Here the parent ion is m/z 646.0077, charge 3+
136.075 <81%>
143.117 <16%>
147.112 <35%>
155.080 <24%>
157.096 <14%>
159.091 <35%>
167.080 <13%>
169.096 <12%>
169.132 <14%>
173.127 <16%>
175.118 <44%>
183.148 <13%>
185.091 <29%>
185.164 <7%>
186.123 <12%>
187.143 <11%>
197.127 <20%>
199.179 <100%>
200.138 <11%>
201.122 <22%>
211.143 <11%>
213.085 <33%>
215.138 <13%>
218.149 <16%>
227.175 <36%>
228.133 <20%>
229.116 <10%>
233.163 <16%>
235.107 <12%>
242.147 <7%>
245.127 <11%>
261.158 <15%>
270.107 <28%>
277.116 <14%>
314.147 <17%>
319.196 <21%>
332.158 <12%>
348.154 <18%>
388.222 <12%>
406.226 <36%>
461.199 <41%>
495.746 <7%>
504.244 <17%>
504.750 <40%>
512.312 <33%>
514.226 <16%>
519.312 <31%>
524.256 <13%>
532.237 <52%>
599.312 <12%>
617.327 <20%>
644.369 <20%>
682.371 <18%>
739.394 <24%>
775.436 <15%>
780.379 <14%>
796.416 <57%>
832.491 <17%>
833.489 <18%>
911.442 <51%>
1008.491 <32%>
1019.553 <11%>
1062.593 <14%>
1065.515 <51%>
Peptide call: LLPSFEALGPDGGYLSTAK - 99%
Mods: none | Elemental formula: C89H138N20O28 | Monoisotopic mass: 1934.9989 Da | Error: +1.2 ppm | Bond coverage: 12 of 18 | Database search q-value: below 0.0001 | Source protein: Calmodulin (PHATRDRAFT_30394, B7GAU1) | Location: 465-483 | Precursor neutral mass: 1935.001 Da
Ions assigned:
136.075 <81%> [immonium Y]
143.117 <16%> [n/a]
147.112 <35%> [y1]
155.080 <24%> [internal GP]
157.096 <14%> [internal PS-CO]
159.091 <35%> [n/a]
167.080 <13%> [internal PS-H2O]
169.096 <12%> [n/a]
169.132 <14%> [n/a]
173.127 <16%> [n/a]
175.118 <44%> [n/a]
183.148 <13%> [internal LP-CO]
185.091 <29%> [internal PS]
185.164 <7%> [n/a]
186.123 <12%> [n/a]
187.143 <11%> [n/a]
197.127 <20%> [n/a]
199.179 <100%> [a2]
200.138 <11%> [y2-H2O]
201.122 <22%> [y2-NH3]
211.143 <11%> [internal LP]
213.085 <33%> [internal PD]
215.138 <13%> [n/a]
218.149 <16%> [y2]
227.175 <36%> [b2]
228.133 <20%> [n/a]
229.116 <10%> [n/a]
233.163 <16%> [n/a]
235.107 <12%> [internal SF]
242.147 <7%> [internal ALG]
245.127 <11%> [n/a]
261.158 <15%> [n/a]
270.107 <28%> [internal GPD]
277.116 <14%> [internal FE]
314.147 <17%> [internal PSF-H2O]
319.196 <21%> [y3]
332.158 <12%> [internal PSF]
348.154 <18%> [internal FEA]
388.222 <12%> [n/a]
406.226 <36%> [y4]
461.199 <41%> [internal PSFE]
495.746 <7%> [y10-H2O 2+]
504.244 <17%> [n/a]
504.750 <40%> [y10 2+]
512.312 <33%> [n/a]
514.226 <16%> [n/a]
519.312 <31%> [y5]
524.256 <13%> [y11-H2O 2+]
532.237 <52%> [internal PSFEA]
599.312 <12%> [n/a]
617.327 <20%> [n/a]
644.369 <20%> [n/a]
682.371 <18%> [y6]
739.394 <24%> [y7]
775.436 <15%> [n/a]
780.379 <14%> [n/a]
796.416 <57%> [y8]
832.491 <17%> [n/a]
833.489 <18%> [n/a]
911.442 <51%> [y9]
1008.491 <32%> [y10]
1019.553 <11%> [n/a]
1062.593 <14%> [n/a]
1065.515 <51%> [y11]

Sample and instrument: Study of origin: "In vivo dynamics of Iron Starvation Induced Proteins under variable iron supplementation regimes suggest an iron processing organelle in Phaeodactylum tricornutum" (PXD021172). Organism: Phaeodactylum tricornutum. Sample conditions: material: cells. The peptides result from digestion with trypsin. Instrument for these spectra: Q Exactive Plus.